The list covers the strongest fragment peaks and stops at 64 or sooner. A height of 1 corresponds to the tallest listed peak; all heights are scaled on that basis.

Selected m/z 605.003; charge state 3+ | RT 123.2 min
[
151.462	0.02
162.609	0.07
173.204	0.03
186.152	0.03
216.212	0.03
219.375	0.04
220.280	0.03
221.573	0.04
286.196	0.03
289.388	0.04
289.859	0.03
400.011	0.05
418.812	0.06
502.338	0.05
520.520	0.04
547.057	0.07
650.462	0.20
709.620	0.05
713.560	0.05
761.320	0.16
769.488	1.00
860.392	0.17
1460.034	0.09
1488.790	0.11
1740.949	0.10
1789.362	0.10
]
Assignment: KT[Phospho]PEPGAVLAPAVTLLR
Match confidence: 90%
Other contenders: none
Mods: phosphorylation on T2; Intensity explained: 51%; Bond coverage: 4 of 16; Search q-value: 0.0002; Order not shown by the fragments: K1-A7, L9-A10, P11-V13, T14-R17
Interpreted peaks: y7 at 769.488, b8 at 860.392, b7 at 761.320, y4 at 502.338

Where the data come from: Taxon: Carassius carassius. Sample conditions: material: brain; extract: phosphopeptides (TiO2 enrichment). Enzymatic digestion was performed using trypsin. The peptides were measured on Q Exactive.